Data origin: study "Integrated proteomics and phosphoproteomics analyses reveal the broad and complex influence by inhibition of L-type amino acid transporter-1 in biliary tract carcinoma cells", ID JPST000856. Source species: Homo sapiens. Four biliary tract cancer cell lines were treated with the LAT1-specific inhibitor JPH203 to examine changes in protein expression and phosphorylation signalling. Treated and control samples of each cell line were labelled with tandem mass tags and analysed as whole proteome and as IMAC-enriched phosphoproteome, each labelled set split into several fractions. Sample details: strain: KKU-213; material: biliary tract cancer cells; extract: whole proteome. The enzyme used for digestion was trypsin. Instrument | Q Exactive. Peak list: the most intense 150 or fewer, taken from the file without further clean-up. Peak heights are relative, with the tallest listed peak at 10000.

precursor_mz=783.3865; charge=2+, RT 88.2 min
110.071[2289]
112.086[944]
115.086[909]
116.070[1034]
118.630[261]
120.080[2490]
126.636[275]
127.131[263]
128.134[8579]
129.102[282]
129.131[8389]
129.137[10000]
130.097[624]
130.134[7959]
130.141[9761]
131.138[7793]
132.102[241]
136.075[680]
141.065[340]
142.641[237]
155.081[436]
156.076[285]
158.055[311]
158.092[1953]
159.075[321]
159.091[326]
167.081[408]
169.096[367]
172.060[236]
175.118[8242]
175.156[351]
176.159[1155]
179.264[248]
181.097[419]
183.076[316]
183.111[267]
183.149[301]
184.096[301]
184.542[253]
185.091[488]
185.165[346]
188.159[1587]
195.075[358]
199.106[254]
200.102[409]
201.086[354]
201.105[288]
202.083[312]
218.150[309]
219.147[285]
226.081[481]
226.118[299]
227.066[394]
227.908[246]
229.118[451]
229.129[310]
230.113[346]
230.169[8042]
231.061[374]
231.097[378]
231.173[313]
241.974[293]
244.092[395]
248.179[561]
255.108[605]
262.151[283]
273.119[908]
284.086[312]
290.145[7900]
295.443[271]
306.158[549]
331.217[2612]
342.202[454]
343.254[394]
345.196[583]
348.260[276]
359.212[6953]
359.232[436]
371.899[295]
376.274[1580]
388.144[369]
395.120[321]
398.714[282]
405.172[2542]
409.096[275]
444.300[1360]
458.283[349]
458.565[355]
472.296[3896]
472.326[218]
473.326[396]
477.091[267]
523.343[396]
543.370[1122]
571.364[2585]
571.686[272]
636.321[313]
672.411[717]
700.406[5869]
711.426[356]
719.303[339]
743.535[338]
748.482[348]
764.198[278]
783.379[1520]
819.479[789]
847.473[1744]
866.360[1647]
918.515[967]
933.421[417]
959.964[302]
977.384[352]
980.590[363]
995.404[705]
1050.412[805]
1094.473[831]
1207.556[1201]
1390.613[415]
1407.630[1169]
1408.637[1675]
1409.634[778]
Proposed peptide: [TMT6plex]-ELVEFAQDDDR
Certainty: confident, 99%
Error: +0.8 ppm | Bond coverage: 9 of 10 | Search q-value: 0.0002 | Measured neutral mass: 1564.758 Da
Matched peaks:
112.09 → immonium R-NH3
120.08 → immonium F
127.13 → tag reporter
128.13 → tag reporter
129.13 → tag reporter
129.14 → tag reporter
130.13 → tag reporter
130.14 → tag reporter
131.14 → tag reporter
158.09 → y1-NH3
175.12 → y1
200.10 → internal-AQ
229.12 → internal-VE
230.17 → whole tag
231.06 → internal-DD
231.17 → whole tag M+1
244.09 → internal-QD
273.12 → y2-NH3
290.15 → y2
331.22 → a1
342.20 → internal-LVE
359.21 → b1
388.14 → y3-NH3
405.17 → y3
444.30 → a2
472.30 → b2
543.37 → a3
571.36 → b3
672.41 → a4
700.41 → b4
783.38 → precursor^2
819.48 → a5
847.47 → b5
866.36 → y7
918.52 → b6
977.38 → y8-H2O
995.40 → y8
1094.47 → y9
1207.56 → y10